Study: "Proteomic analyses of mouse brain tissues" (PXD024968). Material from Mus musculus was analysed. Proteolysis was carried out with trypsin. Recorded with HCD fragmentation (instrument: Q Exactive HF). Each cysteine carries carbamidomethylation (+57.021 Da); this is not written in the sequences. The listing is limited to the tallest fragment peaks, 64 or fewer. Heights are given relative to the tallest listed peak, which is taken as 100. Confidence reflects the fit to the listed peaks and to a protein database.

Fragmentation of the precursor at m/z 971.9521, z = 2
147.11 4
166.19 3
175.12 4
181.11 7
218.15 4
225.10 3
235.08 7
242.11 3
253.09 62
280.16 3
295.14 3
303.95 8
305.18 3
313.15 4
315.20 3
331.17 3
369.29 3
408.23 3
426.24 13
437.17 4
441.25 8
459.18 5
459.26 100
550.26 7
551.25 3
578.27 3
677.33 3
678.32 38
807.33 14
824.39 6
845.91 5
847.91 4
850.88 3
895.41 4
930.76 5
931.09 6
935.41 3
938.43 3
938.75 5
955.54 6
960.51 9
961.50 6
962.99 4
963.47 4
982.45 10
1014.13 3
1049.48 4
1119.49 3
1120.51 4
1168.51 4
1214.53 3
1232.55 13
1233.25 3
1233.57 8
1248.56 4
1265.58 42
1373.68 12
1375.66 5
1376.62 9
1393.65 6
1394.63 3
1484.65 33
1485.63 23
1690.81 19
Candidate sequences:
#1 HDPSLQPWSASYDPGSAK (prob. 99%)
Calculated monoisotopic mass: 1941.8857 Da; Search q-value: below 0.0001; Organism: Mus musculus; Precursor neutral mass: 1941.890 Da; Order taken from the database: H1-D2, P3-S4, P7-W8, A10-D13, P14-G15
Fragment ions: 147.11 [y_1], 218.15 [y_2], 225.10 [a_2], 235.08 [b_2-18], 242.11 [int PGS], 253.09 [b_2], 305.18 [y_3], 313.15 [int PGSA], 426.24 [int PSLQ], 437.17 [b_4], 441.25 [y_5-18], 459.26 [y_5], 550.26 [b_5], 551.25 [b_10-18(2+)], 678.32 [b_6], 845.91 [y_16(2+)], 895.41 [y_9], 982.45 [y_10], 1248.56 [y_12-17], 1265.58 [y_12], 1376.62 [y_13-17], 1393.65 [y_13], 1484.65 [b_13], 1690.81 [y_16]